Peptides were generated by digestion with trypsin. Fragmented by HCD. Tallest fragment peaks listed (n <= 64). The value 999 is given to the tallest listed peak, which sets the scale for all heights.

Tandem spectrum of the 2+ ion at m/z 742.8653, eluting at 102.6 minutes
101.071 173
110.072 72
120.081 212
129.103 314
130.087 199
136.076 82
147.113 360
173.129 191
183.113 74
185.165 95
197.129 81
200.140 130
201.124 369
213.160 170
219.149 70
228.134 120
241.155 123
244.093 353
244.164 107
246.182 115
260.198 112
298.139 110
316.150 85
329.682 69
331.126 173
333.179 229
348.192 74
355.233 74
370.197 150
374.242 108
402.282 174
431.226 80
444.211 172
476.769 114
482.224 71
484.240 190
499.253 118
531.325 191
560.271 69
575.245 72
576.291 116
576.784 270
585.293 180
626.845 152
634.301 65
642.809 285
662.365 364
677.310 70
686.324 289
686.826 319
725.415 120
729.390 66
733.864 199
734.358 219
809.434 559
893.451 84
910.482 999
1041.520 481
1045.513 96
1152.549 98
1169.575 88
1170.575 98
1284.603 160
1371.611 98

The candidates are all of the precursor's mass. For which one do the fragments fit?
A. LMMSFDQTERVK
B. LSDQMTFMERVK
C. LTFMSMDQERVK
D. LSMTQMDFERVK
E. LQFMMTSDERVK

B fits best.

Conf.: high
Matched peaks: 101.071 = imm(Q) | 120.081 = imm(F) | 129.103 = y1-H2O+ | 130.087 = y1-NH3+ | 147.113 = y1+ | 173.129 = a2+ | 183.113 = b2-H2O+ | 201.124 = b2+ | 244.093 = internal DQ | 246.182 = y2+ | 298.139 = b3-H2O+ | 316.150 = b3+ | 331.126 = internal SDQ | 402.282 = y3+ | 444.211 = b4+ | 531.325 = y4+ | 575.245 = b5+ | 576.291 = y9-H2O++ | 576.784 = y9-NH3++ | 585.293 = y9++ | 642.809 = y10++ | 662.365 = y5+ | 686.324 = y11++ | 686.826 = y11++ iso1 | 733.864 = precursor-H2O++ | 734.358 = precursor-NH3++ | 809.434 = y6+ | 893.451 = y7-NH3+ | 910.482 = y7+ | 1041.520 = y8+ | 1152.549 = y9-NH3+ | 1169.575 = y9+ | 1170.575 = y9+ iso1 | 1284.603 = y10+